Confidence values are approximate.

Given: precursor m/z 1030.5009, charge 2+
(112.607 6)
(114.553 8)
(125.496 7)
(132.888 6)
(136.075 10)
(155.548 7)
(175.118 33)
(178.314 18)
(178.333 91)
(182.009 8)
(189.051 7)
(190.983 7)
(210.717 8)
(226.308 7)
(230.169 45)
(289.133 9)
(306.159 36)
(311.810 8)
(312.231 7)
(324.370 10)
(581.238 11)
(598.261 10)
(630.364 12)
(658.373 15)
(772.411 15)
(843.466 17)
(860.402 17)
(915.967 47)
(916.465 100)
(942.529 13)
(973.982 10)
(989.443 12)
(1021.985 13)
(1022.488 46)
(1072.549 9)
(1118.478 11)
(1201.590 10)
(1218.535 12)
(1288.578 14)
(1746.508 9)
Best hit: NDAK[TMT6plex]NAVEEYVYEMR
Assignment confidence: 0.99
Mods: a TMT 6/10/11-plex tag on K4
Calculated mass: 2058.9883 Da
Precursor error: -0.5 ppm
Share of listed intensity explained: 58%
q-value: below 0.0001
Observed mass: 2058.987 Da
Peak annotations: {"136.08": "imm. Y", "175.12": "y1", "230.17": "intact tag", "289.13": "y2-NH3", "306.16": "y2", "581.24": "y4-NH3", "598.26": "y4", "658.37": "b4", "772.41": "b5", "843.47": "b6", "860.40": "y6", "915.97": "y13²⁺", "916.47": "y13²⁺ iso1", "942.53": "b7", "989.44": "y7", "1021.99": "parent-NH3²⁺", "1118.48": "y8", "1288.58": "y10"}

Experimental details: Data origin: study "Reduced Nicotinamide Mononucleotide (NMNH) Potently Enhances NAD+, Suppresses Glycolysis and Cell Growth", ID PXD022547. Sample source (organism): Homo sapiens. Sample details: material: cultured cells. Digestion of the proteins employed trypsin. Spectra from Orbitrap Fusion Lumos, fragmentation method HCD.